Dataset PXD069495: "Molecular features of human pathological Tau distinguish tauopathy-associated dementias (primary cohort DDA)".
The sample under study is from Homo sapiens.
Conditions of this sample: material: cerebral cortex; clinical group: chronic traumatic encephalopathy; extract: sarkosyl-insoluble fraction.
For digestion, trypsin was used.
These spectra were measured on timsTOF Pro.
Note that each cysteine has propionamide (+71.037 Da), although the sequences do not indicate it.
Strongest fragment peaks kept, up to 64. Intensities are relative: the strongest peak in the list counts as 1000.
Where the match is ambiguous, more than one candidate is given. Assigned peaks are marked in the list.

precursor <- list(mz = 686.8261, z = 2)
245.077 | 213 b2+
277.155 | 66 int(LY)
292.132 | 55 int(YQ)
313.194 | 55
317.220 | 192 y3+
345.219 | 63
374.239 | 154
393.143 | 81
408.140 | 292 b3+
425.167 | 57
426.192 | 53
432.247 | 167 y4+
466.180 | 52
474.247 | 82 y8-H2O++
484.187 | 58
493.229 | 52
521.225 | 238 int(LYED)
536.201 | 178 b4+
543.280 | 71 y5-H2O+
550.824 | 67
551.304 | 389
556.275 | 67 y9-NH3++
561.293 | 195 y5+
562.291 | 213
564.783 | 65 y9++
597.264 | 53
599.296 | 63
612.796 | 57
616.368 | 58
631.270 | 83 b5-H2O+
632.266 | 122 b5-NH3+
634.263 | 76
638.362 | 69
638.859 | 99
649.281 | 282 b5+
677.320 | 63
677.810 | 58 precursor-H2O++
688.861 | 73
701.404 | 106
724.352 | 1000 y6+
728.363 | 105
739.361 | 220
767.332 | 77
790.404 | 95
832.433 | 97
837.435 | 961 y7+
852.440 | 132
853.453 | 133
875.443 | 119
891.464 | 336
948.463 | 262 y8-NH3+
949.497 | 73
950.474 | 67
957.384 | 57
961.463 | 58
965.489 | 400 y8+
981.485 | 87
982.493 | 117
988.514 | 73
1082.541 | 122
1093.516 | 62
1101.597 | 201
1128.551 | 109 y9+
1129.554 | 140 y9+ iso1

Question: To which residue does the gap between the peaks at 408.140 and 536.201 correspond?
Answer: Measured gap 128.061 versus residue mass 128.059: a match to glutamine (Q).

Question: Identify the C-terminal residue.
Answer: Residue: lysine (K).

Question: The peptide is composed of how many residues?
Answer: Its length is 11 residues.

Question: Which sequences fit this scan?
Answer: {"DEYQLYEDIGK": "99%"}